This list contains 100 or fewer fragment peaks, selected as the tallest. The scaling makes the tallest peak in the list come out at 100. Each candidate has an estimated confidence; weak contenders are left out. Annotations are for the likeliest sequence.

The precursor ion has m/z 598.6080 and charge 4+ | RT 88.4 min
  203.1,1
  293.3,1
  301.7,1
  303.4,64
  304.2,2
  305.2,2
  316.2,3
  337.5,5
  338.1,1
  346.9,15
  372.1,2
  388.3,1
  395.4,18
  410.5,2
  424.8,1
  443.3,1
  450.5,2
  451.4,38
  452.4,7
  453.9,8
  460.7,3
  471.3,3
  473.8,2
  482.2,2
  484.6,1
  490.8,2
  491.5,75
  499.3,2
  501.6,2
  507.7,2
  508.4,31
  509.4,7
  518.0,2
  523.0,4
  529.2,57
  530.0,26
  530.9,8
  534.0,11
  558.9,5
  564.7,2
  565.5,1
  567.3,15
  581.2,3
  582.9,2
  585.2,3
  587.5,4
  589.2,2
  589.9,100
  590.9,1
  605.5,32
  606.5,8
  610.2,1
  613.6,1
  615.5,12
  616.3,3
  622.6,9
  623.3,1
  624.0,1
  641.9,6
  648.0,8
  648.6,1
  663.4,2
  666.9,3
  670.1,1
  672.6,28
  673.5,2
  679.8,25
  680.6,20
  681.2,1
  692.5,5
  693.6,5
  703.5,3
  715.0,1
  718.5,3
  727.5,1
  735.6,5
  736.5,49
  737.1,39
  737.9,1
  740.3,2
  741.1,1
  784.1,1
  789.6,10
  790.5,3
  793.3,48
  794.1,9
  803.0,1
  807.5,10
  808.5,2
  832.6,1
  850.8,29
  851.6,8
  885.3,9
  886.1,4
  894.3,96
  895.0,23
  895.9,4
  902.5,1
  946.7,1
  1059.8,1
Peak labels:
303.4,y3 2+
346.9,y4 2+
451.4,y1
452.4,y1 13C
460.7,y6 2+
508.4,y2
509.4,y2 13C
534.0,b4 2+
587.5,y3-H2O
605.5,y3
606.5,y3 13C
615.5,b5 2+
679.8,b6 2+
692.5,y4
736.5,b7 2+
789.6,y5-H2O
793.3,b8 2+
807.5,y5
808.5,y5 13C
850.8,b9 2+
885.3,b10-H2O 2+
894.3,b10 2+
Call: [TMTpro]-TK[TMTpro]EVYELLDSPGK[TMTpro] (0.99)
PTMs: a TMTpro tag on the N-terminus, a TMTpro tag on K2 and a TMTpro tag on K13
Molecular formula: C90[13C]21H182N18[15N]6O32
Mass error: +6.3 ppm
Intensity explained: 47%
From protein: Bifunctional phosphoribosylaminoimidazole carboxylase/phosphoribosylaminoimidazole succinocarboxamide synthetase (PAICS, P22234)
Species: Homo sapiens
Neutral mass: 2390.403 Da
Order not shown by the fragments: T1-V4

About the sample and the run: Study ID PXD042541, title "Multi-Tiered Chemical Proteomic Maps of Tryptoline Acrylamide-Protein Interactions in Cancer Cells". The sample was sourced from Homo sapiens. Conditions of this sample: strain: Ramos; material: cells. For digestion, trypsin was used. Fragmentation used: CID. Fragment masses are of low resolution, good to about 0.5 m/z.